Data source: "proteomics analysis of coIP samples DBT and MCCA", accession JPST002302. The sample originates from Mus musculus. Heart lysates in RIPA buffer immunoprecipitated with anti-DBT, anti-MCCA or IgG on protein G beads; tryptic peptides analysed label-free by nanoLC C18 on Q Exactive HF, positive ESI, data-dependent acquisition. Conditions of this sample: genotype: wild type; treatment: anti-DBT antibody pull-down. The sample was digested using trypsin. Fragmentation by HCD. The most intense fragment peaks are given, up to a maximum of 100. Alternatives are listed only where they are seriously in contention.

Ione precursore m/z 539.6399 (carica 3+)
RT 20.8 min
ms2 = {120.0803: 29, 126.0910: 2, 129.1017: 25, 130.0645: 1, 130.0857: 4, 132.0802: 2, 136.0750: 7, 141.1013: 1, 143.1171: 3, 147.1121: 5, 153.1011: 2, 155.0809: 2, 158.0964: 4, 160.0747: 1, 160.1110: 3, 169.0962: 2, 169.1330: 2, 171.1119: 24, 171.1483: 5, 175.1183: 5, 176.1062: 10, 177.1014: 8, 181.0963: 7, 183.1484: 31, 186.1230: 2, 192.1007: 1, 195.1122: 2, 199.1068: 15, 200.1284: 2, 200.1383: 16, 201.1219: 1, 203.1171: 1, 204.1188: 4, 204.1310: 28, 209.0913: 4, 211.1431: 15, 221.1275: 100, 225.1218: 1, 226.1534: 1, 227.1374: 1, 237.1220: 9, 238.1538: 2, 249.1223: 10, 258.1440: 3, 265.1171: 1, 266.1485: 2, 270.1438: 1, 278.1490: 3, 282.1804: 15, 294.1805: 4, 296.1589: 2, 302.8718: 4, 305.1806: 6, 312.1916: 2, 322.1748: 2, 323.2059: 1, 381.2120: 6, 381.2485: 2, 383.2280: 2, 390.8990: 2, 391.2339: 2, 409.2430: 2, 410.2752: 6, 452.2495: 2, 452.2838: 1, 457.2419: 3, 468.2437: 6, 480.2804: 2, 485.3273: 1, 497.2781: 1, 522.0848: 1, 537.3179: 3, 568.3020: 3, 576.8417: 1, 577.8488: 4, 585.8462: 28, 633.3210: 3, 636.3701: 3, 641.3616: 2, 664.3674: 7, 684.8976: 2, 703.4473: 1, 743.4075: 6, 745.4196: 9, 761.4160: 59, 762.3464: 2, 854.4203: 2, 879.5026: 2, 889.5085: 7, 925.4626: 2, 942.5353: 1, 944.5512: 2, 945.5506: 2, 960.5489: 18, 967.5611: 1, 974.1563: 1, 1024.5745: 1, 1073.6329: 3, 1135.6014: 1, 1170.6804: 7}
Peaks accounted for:
y1 147.1121
y2 204.1310
y3 305.1806
y4 452.2495
y6 664.3674
y7 761.4160
y7++ 381.2120
y8 889.5085
y9 960.5489
y10 1073.6329
y10++ 537.3179
y11 1170.6804
y11++ 585.8462
y12++ 636.3701
y13++ 684.8976
b2 249.1223
y1-H2O 129.1017
y1-NH3 130.0857
y2-H2O 186.1230
y7-H2O 743.4075
y9-H2O 942.5353
y11-H2O++ 576.8417
a2 221.1275
internal PT-CO 171.1119
internal PT-H2O 181.0963
internal PI-CO 183.1484
internal PT 199.1068
internal AK 200.1383
internal PI 211.1431
internal KP 226.1534
internal PTP-H2O 278.1490
internal PIA 282.1804
internal TPI-H2O 294.1805
internal PTP 296.1589
internal TPI 312.1916
internal TPIA 383.2280
internal PTPI 409.2430
internal PIAK 410.2752
internal PP(ox)VF 457.2419
internal PTPIA 480.2804
immonium F 120.0803
Proposed sequence: TFPTPIAKPP(ox)VFTGK - likely
Measured neutral mass: 1615.898 Da